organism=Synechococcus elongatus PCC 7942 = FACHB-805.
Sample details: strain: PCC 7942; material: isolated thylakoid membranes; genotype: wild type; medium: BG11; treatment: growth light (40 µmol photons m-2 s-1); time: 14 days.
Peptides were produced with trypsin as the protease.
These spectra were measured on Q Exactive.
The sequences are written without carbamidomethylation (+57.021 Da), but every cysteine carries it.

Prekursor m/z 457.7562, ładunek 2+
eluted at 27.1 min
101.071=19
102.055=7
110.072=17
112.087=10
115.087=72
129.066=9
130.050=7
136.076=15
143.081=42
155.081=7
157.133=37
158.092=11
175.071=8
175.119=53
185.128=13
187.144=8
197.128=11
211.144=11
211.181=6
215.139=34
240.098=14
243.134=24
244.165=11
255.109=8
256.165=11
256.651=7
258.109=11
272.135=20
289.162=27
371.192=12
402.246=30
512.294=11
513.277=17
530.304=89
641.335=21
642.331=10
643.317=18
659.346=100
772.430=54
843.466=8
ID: AALEQINR
P(correct): 99%
Modifications: none; Formula: C38H67N13O13; Share of listed intensity explained: 81%; Backbone bonds with an ion: 7 of 7; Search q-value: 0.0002; Protein: Photosystem II reaction center protein Y (psbY, Q31LS7); Taxon: Synechococcus elongatus; Neutral mass: 913.498 Da; Residues whose order the peaks leave open: none
Assigned peaks:
101.071=19 "Imm-Q"
102.055=7 "Imm-E"
110.072=17 "?"
112.087=10 "Imm-R-NH3"
115.087=72 "a(2)"
129.066=9 "?"
130.050=7 "?"
136.076=15 "?"
143.081=42 "b(2)"
155.081=7 "?"
157.133=37 "internal-AL-CO"
158.092=11 "y(1)-NH3"
175.071=8 "?"
175.119=53 "y(1)"
185.128=13 "internal-AL"
187.144=8 "?"
197.128=11 "?"
211.144=11 "?"
211.181=6 "?"
215.139=34 "internal-LE-CO"
240.098=14 "internal-EQ-H2O"
243.134=24 "internal-LE"
244.165=11 "?"
255.109=8 "?"
256.165=11 "b(3)"
256.651=7 "?"
258.109=11 "internal-EQ"
272.135=20 "y(2)-NH3"
289.162=27 "y(2)"
371.192=12 "internal-LEQ"
402.246=30 "y(3)"
512.294=11 "y(4)-H2O"
513.277=17 "?"
530.304=89 "y(4)"
641.335=21 "y(5)-H2O"
642.331=10 "?"
643.317=18 "?"
659.346=100 "y(5)"
772.430=54 "y(6)"
843.466=8 "y(7)"